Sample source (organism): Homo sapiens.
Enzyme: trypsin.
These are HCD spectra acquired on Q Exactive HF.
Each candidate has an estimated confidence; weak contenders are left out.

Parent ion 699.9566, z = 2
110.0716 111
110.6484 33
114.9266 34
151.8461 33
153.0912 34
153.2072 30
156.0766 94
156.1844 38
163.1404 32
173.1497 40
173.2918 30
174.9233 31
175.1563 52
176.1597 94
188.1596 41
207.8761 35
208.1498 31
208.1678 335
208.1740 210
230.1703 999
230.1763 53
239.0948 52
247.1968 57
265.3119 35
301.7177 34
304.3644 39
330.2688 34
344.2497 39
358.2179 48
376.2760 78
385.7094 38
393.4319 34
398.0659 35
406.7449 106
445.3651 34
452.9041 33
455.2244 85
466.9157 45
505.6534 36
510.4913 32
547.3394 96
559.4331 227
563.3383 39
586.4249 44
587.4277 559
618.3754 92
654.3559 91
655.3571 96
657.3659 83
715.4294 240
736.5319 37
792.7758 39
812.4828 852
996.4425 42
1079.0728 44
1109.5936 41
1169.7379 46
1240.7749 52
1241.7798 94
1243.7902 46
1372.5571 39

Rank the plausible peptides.
[+229.1629]-K[+229.1629]PPAGNK[+229.1629] - 90%

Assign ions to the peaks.
mz,ion
230.17,cleaved tag
358.22,y5^2
376.28,y1
406.74,y6^2
547.34,y3
559.43,a1
587.43,b1
618.38,y4
715.43,y5
812.48,y6

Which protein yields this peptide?
Nucleoporin p58/p45 (NUP58, Q9BVL2), residues 589 to 595.